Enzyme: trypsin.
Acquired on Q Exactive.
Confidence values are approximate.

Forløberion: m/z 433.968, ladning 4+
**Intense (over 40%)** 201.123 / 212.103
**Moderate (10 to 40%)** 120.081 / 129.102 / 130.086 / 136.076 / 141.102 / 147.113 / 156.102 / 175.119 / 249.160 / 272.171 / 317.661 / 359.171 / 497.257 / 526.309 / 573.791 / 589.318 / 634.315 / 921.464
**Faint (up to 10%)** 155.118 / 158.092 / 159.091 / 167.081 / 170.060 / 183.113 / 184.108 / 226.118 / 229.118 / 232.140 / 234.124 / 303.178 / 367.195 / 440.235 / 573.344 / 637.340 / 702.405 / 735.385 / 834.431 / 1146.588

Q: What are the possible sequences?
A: DIPNFPQSTVHGHAGR
Match probability: 99%
Competing matches: none found

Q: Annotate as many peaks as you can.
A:
mz,ion
201.123,a2
212.103,int(PN)
497.257,y5
120.081,F immonium
175.119,y1
634.315,y6
359.171,int(PNF)
317.661,y6 2+
921.464,y9
573.791,y11 2+
184.108,int(PN-CO)
229.118,b2
232.140,y2
303.178,y3
834.431,y8
158.092,y1-NH3
226.118,int(PQ)
367.195,y7 2+
440.235,y4

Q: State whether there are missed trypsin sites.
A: No missed cleavages.

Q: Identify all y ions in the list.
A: y1, y2, y3, y4, y5, y6, y7, y8, y9 and y11.

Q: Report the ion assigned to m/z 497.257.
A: m/z 497.257 is identified as y5, representing the last 5 residues (GHAGR), charge 1+.